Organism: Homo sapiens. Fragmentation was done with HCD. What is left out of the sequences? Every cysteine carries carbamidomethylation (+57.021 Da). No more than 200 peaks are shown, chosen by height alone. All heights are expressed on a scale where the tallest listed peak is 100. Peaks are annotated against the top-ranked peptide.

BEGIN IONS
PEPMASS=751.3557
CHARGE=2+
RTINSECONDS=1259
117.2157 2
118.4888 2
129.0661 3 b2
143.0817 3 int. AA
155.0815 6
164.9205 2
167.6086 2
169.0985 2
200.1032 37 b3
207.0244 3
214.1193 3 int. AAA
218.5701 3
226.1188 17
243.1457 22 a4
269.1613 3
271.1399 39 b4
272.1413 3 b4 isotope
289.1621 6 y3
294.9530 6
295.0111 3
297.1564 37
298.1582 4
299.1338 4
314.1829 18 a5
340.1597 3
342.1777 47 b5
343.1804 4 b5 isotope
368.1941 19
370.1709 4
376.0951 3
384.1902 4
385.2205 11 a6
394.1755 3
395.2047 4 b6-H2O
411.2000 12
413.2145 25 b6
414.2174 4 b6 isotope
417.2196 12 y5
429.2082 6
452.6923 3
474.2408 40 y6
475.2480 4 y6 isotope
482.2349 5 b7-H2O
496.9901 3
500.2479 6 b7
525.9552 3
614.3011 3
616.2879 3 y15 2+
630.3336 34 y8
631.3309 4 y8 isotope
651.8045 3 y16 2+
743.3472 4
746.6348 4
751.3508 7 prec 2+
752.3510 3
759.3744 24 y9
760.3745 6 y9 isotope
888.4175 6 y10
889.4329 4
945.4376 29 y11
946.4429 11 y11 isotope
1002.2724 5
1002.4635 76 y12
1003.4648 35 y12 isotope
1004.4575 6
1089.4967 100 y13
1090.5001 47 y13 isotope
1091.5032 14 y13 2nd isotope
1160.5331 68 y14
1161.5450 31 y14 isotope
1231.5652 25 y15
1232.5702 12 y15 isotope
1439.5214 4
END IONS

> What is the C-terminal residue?
Arginine [R].

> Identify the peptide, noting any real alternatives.
AGAAAASGGEEGVGGAGGR [99%]

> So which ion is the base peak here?
m/z 1089.4967, ion y13, the last 13 residues (SGGEEGVGGAGGR), charge 1+.

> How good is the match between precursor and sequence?
The expected m/z is 751.3531, making the error +3.4 ppm.